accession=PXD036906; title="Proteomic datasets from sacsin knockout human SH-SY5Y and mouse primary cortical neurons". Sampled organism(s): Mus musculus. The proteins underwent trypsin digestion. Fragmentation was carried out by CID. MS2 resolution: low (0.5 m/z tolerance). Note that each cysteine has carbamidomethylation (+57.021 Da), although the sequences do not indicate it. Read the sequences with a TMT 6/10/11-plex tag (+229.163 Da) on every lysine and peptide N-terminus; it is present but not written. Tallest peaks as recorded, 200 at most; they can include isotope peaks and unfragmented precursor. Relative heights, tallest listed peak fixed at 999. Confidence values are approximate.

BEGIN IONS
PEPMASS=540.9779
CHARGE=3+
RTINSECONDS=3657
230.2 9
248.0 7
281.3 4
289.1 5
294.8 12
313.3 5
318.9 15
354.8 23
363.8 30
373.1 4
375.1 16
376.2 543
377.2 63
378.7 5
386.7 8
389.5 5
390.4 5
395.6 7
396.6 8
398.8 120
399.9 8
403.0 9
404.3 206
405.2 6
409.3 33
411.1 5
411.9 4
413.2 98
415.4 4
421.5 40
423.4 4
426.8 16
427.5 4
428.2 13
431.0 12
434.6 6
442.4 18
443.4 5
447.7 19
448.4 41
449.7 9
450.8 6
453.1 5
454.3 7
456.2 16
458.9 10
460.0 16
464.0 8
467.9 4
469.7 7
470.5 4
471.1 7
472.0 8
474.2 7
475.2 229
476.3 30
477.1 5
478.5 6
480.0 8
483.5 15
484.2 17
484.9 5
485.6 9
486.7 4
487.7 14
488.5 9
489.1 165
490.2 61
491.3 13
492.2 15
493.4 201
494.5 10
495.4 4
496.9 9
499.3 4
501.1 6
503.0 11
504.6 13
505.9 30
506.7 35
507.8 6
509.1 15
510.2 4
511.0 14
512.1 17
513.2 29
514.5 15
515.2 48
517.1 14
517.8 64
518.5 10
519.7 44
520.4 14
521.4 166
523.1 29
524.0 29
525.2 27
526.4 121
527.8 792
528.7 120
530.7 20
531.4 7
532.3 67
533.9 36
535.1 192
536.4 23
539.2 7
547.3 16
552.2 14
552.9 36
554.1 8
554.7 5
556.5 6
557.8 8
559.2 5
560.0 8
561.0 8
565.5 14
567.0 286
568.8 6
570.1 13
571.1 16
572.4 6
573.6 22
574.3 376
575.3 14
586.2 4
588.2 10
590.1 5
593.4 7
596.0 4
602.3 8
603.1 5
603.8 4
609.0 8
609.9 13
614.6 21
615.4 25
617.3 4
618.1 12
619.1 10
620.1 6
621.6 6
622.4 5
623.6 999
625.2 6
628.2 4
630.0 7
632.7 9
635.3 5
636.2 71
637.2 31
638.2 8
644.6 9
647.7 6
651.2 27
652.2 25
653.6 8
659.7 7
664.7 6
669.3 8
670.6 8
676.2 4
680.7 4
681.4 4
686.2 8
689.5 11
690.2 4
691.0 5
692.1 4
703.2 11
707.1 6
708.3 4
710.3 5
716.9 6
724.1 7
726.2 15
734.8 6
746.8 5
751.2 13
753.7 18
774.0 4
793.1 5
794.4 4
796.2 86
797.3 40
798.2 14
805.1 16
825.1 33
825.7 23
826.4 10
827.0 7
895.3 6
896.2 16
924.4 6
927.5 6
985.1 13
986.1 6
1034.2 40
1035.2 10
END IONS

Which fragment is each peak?
  376.2 y1
  489.1 y2
  636.2 y3
  796.2 y4
  398.8 y4++
  527.8 b3
  413.2 b6++
  493.4 b7++
  567.0 b8++
  623.6 b9++
  404.3 b6-H2O++
  535.1 p-H2O+++
  377.2 y1 M+1
  490.2 y2 M+1
  528.7 b3 M+1
  637.2 y3 M+1
  797.3 y4 M+1

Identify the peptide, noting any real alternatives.
SPNPTVCFLK
Estimated probability: 99%

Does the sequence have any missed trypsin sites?
The peptide contains none.